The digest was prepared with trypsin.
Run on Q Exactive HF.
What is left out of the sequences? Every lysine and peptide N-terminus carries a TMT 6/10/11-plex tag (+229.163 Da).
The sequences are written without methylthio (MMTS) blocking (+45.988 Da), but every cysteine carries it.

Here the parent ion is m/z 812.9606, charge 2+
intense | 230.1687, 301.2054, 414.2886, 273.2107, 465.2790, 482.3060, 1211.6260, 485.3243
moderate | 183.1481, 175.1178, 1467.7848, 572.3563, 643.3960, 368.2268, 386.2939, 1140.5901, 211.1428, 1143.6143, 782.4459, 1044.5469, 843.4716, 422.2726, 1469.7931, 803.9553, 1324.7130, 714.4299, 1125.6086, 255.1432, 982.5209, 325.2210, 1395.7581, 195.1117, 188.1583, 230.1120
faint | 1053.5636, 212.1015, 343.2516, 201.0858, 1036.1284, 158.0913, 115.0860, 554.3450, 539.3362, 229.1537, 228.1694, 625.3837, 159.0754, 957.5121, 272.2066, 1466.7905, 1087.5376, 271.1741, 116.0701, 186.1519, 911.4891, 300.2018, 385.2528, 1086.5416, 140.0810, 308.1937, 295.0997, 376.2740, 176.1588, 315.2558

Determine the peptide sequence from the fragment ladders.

The neutral mass is 1623.907 Da for the 2+ precursor at m/z 812.9606.

y ladder (C-terminus first), start = water + proton (19.018):
y1 175.1178: +156.1000 = R
y3 385.2528: +210.1350 = possibly L/I + P (order not shown)
y4 482.3060: +97.0532 = P
y(n) 782.4459: +300.1399 = possibly H + Y, or N + W (order not shown)
y(n) 911.4891: +129.0432 = E
y(n) 982.5209: +71.0318 = A
y(n) 1053.5636: +71.0427 = A
y(n) 1140.5901: +87.0265 = S
y(n) 1211.6260: +71.0359 = A
y(n) 1324.7130: +113.0870 = L/I
Intact peptide (MH+) less the final y ion: 300.20 = A with the terminal +229.16

b series, reading in from the N-terminus, initial value a proton (1.007):
b1 301.2054: +300.1981 = A with the terminal +229.16
b2 414.2886: +113.0832 = L/I
b3 485.3243: +71.0357 = A
b4 572.3563: +87.0320 = S
b5 643.3960: +71.0397 = A
b6 714.4299: +71.0339 = A
b7 843.4716: +129.0417 = E
b(n) 957.5121: +114.0405 = maybe N, or G + G
b(n) 1044.5469: +87.0348 = S
b(n) 1143.6143: +99.0674 = V

Putting the steps together: ALASAAE[114.0405]SVP[210.1350]R. This is not a full sequence. Any L could be I.

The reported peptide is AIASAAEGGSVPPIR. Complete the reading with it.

GG accounts for the 114.0405 gap (calc. 114.043).
PI accounts for the 210.1350 gap (calc. 210.137).
Whole peptide: calculated 1623.915 Da, measured 1623.907.

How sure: confident
Marked peaks: y1-NH3 158.09; int AS 159.08; y1 175.12; int PI-CO 183.15; int PP 195.11; int AE 201.09; int PI 211.14; int ASA-H2O 212.10; int ASA 230.11; tag ion 230.17; y2-NH3 271.17; a1 273.21; b1 301.21; int PPI 308.19; y3-NH3 368.23; y3 385.25; a2 386.29; b2 414.29; y4-NH3 465.28; y4 482.31; b3 485.32; b4-H2O 554.35; b4 572.36; b5-H2O 625.38; b5 643.40; b6 714.43; y8 782.45; precursor-H2O++ 803.96; b7 843.47; y9 911.49; b9 957.51; y10 982.52; b10 1044.55; y11 1053.56; b11-H2O 1125.61; y12 1140.59; b11 1143.61; y13 1211.63; y14 1324.71